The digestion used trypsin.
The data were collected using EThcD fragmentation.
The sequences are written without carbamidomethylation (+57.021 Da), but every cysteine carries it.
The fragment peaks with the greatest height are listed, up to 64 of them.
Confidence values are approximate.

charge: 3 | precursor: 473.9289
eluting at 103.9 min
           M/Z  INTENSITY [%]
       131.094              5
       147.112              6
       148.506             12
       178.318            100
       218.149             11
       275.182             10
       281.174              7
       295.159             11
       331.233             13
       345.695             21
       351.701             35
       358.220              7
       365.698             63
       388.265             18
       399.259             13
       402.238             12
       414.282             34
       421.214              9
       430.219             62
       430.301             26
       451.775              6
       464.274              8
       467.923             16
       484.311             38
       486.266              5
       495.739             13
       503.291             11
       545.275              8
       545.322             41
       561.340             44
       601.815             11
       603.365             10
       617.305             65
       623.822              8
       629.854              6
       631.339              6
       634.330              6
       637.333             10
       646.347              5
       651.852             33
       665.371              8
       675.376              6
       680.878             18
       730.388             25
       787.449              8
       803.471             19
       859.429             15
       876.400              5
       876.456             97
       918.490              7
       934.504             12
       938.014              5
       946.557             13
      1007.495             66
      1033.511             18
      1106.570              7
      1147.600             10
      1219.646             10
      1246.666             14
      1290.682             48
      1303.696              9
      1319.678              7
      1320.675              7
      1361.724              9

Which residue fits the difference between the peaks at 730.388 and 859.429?
Taking the difference yields 129.041, in agreement with glutamate (E), residue mass 129.043.

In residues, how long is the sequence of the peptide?
12 residues long.

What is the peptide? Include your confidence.
1) TRIDMLEMVLAK [secure]

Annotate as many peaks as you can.
z1	131.094
y1	147.112
y2	218.149
c2	275.182
y5^2	281.174
y3	331.233
y6^2	345.695
b6^2	365.698
c3	388.265
y7^2	402.238
z4	414.282
b7-18^2	421.214
b7^2	430.219
y4	430.301
p-18^3	467.923
b4	486.266
b8^2	495.739
c4	503.291
b9^2	545.275
z5	545.322
y5	561.340
b10^2	601.815
b5	617.305
c5	634.330
b11^2	637.333
z11^2	651.852
z6+1	675.376
b6	730.388
z7	787.449
y7	803.471
b7	859.429
c7	876.456
z8	918.490
y8	934.504
c8	1007.495
z9	1033.511
c9	1106.570
z10+1	1147.600
c10	1219.646
c11	1290.682

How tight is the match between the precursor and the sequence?
The computed m/z is 473.9281; the error is therefore +1.6 ppm.

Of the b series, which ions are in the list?
b4, b5, b6, b7, b8, b9, b10 and b11.

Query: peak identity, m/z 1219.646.
At m/z 1219.646: c10, corresponding to the first 10 residues (TRIDMLEMVL), charge 1+.

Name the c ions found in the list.
c2, c3, c4, c5, c7, c8, c9, c10 and c11.